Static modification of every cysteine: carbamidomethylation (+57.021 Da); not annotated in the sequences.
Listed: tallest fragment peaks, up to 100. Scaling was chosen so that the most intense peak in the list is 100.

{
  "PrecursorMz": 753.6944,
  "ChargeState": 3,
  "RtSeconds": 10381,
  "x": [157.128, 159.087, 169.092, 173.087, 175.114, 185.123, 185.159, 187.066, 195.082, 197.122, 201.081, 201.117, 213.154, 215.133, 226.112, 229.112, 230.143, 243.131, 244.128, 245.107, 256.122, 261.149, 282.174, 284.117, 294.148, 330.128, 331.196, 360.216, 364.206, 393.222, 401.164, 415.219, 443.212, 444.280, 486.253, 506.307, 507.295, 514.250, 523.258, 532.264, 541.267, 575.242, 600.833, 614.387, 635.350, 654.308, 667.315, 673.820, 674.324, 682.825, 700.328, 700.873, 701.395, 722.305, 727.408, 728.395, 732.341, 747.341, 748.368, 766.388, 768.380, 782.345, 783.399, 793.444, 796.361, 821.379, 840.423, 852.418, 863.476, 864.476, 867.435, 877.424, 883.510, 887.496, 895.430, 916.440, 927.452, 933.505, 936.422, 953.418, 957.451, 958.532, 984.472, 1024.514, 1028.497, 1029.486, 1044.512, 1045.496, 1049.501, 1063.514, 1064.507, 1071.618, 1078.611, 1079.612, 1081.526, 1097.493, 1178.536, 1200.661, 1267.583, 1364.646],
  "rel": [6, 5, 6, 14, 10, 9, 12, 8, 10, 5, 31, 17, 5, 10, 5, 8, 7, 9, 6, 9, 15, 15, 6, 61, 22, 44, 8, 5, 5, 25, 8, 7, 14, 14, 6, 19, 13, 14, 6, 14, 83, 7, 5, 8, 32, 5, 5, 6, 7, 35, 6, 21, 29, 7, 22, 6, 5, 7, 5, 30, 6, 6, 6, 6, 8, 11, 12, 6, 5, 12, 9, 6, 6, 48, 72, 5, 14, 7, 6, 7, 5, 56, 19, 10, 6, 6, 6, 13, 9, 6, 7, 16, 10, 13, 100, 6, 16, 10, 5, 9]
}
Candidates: {"GHVVIEMEPGEPGSGFEFVNK": "99%"}
Elemental formula: C101H151N25O32S; Cleavages seen: 13 of 20; Measured neutral mass: 2258.061 Da; Peptide ends: one end was not made by the enzyme
Peak labels:
244.128  y2-NH3
393.222  b4
506.307  b5
507.295  y4
532.264  y10-H2O^2+
541.267  y10^2+
575.242  int PGSGFE
635.350  b6
673.820  y13-H2O^2+
674.324  y13-H2O^2+ 13C
682.825  y13^2+
747.341  y14^2+
766.388  b7
783.399  y6
840.423  y7
867.435  a8
877.424  b8-H2O
895.430  b8
927.452  y8
984.472  y9
1049.501  b10
1063.514  y10-H2O
1064.507  y10-NH3
1081.526  y10
1178.536  b11
1267.583  y12
1364.646  y13

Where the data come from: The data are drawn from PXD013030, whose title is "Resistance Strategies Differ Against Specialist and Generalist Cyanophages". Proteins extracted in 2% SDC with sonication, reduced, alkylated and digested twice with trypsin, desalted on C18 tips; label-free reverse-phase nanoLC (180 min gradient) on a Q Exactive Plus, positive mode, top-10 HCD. Conditions of this sample: organism: Synechococcus; treatment: cyanophage infection. Protease for the digest: trypsin. Frag. method: HCD.